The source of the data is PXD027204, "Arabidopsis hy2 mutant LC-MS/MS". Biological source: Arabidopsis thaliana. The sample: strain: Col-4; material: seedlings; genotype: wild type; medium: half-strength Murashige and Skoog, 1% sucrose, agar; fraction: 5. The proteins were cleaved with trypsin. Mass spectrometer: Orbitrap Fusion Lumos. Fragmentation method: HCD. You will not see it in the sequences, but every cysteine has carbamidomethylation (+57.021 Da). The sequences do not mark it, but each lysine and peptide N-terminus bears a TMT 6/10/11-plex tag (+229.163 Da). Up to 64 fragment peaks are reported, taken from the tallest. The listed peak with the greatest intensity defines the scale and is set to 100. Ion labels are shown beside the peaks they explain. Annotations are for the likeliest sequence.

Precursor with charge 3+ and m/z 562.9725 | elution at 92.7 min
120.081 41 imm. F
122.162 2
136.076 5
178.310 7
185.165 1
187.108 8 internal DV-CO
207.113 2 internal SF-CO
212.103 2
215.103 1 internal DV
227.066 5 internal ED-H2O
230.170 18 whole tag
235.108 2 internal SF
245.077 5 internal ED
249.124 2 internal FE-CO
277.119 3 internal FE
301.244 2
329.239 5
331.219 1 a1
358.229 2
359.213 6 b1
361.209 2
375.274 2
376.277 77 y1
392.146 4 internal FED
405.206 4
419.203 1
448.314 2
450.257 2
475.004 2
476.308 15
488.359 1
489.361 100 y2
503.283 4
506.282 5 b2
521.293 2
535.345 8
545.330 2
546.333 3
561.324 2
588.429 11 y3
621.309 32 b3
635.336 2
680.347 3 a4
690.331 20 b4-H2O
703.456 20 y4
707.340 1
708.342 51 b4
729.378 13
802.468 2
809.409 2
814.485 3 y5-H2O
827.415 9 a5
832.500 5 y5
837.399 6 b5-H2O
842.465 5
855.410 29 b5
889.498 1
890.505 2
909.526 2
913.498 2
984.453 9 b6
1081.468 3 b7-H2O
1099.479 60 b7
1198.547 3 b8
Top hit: EFDSFEDVLK
Assignment confidence: 0.99
Theoretical neutral mass: 1685.8918 Da
Precursor error: +2.3 ppm
Share of listed intensity explained: 83%
Order not shown by the fragments: none